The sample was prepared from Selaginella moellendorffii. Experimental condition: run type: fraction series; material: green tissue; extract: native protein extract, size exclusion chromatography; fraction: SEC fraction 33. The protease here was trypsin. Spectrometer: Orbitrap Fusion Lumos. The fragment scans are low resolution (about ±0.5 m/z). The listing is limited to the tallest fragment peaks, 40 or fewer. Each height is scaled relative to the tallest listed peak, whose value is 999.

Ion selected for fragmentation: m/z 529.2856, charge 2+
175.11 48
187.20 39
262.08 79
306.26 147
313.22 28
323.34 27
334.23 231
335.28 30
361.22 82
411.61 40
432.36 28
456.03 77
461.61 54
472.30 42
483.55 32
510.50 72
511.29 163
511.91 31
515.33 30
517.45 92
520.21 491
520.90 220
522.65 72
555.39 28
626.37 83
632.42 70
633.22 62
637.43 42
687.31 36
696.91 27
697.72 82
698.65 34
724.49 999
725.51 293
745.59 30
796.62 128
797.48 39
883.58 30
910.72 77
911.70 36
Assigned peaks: y1 +R 175.11, y2 +S 262.08, y3 +V 361.22, y4 +A 432.36, y6 +EA 632.42, y7 +L 745.59, b3 +[+42.0106]-AQA 313.22, b5 +LE 555.39, b6 +A 626.37, b8 +AV 796.62, b9 +S 883.58, precursor-H2O++ 520.21, b8 iso1 797.48
Suggested sequence: [+42.0106]-AQALEAAVSR (prob. 0.99)
Theoretical neutral mass: 1056.5564 Da
Error: +0.3 ppm
Matched intensity: 27%
Backbone bonds with an ion: 7 of 9
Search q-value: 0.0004
Neutral mass: 1056.557 Da